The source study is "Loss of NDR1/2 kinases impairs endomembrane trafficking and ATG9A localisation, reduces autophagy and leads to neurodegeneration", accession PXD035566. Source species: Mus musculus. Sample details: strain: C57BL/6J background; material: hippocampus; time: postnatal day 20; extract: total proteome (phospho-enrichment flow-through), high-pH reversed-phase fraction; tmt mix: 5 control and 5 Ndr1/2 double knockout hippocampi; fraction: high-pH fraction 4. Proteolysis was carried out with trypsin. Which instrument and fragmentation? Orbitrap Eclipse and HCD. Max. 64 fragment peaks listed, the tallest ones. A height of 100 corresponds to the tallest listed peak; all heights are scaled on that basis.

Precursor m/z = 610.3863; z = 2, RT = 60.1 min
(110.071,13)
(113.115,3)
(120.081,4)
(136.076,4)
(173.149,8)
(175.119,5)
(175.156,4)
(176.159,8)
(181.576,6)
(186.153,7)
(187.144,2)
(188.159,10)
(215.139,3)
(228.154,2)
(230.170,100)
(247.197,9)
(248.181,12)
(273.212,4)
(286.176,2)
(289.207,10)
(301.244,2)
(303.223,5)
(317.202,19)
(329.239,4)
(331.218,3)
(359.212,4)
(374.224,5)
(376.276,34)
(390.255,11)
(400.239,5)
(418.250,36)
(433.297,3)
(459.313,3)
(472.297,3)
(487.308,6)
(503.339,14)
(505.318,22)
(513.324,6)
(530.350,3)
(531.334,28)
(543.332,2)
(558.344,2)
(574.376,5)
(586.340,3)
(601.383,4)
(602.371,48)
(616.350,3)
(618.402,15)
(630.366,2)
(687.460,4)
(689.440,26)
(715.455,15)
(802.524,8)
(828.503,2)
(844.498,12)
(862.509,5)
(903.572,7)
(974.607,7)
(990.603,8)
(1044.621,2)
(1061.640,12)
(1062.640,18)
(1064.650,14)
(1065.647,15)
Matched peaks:
ion	m/z
intact tag	230.170
b4	602.371
b2	418.250
y1	376.276
b3	531.334
y4	689.440
y2	505.318
b1	317.202
b5	715.455
y3	618.402
a3	503.339
b6	844.498
a2	390.255
a1	289.207
y5	802.524
y6	903.572
y2-H2O	487.308
b3-H2O	513.324
a4	574.376
b2-H2O	400.239
prec-H2O^2	601.383
a5	687.460
internal-TI	215.139
internal-TI-CO	187.144
internal-TIA	286.176
Proposed peptide: [TMT6plex]-STIAIEK[TMT6plex]
Chance of being right: 99%
Calculated monoisotopic mass: 1218.7589 Da; Error: -0.7 ppm; Share of listed intensity explained: 66%; Cleavages seen: 6 of 6; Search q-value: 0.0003